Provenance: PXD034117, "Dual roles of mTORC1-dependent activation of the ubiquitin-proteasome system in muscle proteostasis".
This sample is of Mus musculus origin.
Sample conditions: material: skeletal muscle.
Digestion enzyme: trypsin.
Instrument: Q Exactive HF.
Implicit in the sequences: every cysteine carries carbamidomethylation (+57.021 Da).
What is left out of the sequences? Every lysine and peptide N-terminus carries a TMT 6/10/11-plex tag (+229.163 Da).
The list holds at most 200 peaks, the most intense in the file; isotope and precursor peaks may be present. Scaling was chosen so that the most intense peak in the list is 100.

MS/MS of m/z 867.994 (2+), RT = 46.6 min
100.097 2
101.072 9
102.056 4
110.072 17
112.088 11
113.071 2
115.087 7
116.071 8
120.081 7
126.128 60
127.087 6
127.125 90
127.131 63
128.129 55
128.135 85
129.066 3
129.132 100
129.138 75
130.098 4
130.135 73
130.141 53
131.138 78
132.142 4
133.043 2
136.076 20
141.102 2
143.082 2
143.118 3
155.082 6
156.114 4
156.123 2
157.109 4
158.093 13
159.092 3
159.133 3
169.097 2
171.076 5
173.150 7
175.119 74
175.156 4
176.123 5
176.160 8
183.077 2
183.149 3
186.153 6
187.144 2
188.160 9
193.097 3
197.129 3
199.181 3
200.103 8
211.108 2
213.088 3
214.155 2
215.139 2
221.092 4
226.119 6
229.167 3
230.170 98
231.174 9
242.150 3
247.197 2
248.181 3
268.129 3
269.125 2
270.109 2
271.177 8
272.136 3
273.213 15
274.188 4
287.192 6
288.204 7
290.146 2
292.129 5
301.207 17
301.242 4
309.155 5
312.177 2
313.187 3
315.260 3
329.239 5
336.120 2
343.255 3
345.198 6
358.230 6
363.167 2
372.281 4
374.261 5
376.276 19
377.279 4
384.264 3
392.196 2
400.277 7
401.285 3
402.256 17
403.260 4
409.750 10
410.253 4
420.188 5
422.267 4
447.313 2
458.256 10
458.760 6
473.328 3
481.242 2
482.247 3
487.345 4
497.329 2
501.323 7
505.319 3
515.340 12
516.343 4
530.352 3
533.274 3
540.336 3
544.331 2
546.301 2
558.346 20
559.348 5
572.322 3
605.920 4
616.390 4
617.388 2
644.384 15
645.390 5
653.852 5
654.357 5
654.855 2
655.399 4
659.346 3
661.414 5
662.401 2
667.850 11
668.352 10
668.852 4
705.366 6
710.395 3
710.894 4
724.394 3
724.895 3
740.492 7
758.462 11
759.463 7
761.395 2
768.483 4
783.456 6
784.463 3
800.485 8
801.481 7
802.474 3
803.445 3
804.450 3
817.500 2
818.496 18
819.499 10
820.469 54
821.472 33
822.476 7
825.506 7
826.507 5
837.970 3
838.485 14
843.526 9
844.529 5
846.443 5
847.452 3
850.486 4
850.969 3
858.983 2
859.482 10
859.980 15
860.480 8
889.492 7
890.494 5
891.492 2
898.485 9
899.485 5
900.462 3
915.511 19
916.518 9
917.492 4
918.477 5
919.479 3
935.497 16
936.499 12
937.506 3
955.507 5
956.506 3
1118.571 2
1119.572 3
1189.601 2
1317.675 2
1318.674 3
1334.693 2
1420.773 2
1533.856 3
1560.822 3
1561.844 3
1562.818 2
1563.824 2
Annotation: y1 175.12; y2 288.20; y3 401.29; y7 820.47; y8 935.50; y9²⁺ 546.30; b1 301.21; b2 402.26; b3 515.34; b4 644.38; b5 800.49; b6 915.51; b6²⁺ 458.26; b10 1334.69; b10²⁺ 667.85; b11²⁺ 724.39; y1-H2O 157.11; y1-NH3 158.09; y2-NH3 271.18; y3-NH3 384.26; y7-NH3 803.45; y8-H2O 917.49; y8-NH3 918.48; b3-H2O 497.33; b5-NH3 783.46; b6-NH3 898.49; b7-NH3 955.51; b8-NH3 1118.57; b9-NH3 1189.60; b10-NH3 1317.68; a1 273.21; a2 374.26; a3 487.35; a4 616.39; p-H2O²⁺ 858.98; p-NH3²⁺ 859.48; internal TI-CO 187.14; internal GY-CO 193.10; internal TI-H2O 197.13; internal AQ 200.10; internal QI-CO 214.16; internal TI 215.14; internal GY 221.09; internal QI 242.15; internal RD 272.14; internal GYA 292.13; internal AQI 313.19; internal DGY 336.12; internal YAQ 363.17; internal GYAQ 420.19; immonium Q 101.07; immonium E 102.06; immonium R-NH3 112.09; immonium Y 136.08; whole tag 230.17; tag reporter 126.13; tag reporter 127.13; tag reporter 127.13; tag reporter 128.13; tag reporter 128.14; tag reporter 129.13; tag reporter 129.14; tag reporter 130.14; tag reporter 130.14; tag reporter 131.14; tag reporter iso1 132.14; y1 iso1 176.12; whole tag iso1 231.17; b2 iso1 403.26; b6²⁺ iso1 458.76; b3 iso1 516.34; a4 iso1 617.39; b4 iso1 645.39; b10²⁺ iso1 668.35; b10²⁺ iso2 668.85; b11²⁺ iso1 724.90; b5-NH3 iso1 784.46; b5 iso1 801.48; y7-NH3 iso1 804.45; y7 iso1 821.47; y7 iso2 822.48; p-NH3²⁺ iso1 859.98; p-NH3²⁺ iso2 860.48; b6-NH3 iso1 899.49; b6 iso1 916.52; y8-NH3 iso1 919.48; y8 iso1 936.50; y8 iso2 937.51; b7-NH3 iso1 956.51; b8-NH3 iso1 1119.57; b10-NH3 iso1 1318.67
Leading candidate: ATIERDGYAQILR (0.99)
PTMs: only the fixed ones | Formula: C73[13C]4H128N21[15N]O23 | Theoretical neutral mass: 1733.9627 Da | Intensity explained: 74% | Bond coverage: 9 of 12 | From protein: Aconitate hydratase, mitochondrial (Aco2, Q99KI0) | Taxon: Mus musculus | Precursor neutral mass: 1733.973 Da | Order taken from the database: G7-Q10